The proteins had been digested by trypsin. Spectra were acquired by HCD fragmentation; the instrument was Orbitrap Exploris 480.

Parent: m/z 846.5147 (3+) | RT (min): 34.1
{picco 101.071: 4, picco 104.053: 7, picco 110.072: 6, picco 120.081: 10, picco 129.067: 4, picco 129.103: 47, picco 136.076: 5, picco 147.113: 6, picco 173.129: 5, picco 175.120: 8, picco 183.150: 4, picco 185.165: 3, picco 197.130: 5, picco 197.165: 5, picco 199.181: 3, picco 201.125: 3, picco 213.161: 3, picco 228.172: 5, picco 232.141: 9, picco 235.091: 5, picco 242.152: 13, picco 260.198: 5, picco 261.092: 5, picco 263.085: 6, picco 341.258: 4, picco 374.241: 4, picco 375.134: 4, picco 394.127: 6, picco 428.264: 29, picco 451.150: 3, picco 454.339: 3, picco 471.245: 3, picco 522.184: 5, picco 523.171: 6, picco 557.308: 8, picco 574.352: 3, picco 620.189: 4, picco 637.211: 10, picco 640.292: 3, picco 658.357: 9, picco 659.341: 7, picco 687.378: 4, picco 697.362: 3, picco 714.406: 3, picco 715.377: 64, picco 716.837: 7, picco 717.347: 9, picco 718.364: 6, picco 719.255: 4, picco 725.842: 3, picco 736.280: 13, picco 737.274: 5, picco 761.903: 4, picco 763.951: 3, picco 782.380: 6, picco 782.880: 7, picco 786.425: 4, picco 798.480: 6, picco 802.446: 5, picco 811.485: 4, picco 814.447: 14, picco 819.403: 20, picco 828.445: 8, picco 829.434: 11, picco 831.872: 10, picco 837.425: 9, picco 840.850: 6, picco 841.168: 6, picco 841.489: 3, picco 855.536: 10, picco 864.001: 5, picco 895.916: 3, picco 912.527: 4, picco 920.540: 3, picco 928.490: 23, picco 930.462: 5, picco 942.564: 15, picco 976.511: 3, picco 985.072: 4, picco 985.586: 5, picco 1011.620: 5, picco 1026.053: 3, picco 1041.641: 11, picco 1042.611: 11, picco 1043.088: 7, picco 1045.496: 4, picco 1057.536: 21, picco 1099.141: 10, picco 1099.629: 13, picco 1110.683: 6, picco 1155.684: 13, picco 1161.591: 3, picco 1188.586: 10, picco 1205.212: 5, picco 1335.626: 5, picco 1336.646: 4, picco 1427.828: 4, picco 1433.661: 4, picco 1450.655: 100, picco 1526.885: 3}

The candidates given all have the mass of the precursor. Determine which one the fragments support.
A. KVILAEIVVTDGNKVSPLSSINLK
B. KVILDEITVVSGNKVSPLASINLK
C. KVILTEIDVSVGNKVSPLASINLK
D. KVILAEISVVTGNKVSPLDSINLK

B, i.e. KVILDEITVVSGNKVSPLASINLK.

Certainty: 90%
Interpreted peaks: y1-H2O+ at 129.103, y1+ at 147.113, b2+ at 228.172, y2+ at 260.198, b3+ at 341.258, y3+ at 374.241, y8++ at 428.264, b4+ at 454.339, internal ILDE at 471.245, y5+ at 574.352, y14++ at 714.406, y15++ at 763.951, b15++ at 798.480, b7+ at 811.485, y8+ at 855.536, y17++ at 864.001, b8+ at 912.527, y18++ at 920.540, y9+ at 942.564, y19++ at 985.072, b9+ at 1011.620, y10+ at 1041.641, y21++ at 1099.141, b10+ at 1110.683, y22++ at 1155.684, y23++ at 1205.212, y14+ at 1427.828, y15+ at 1526.885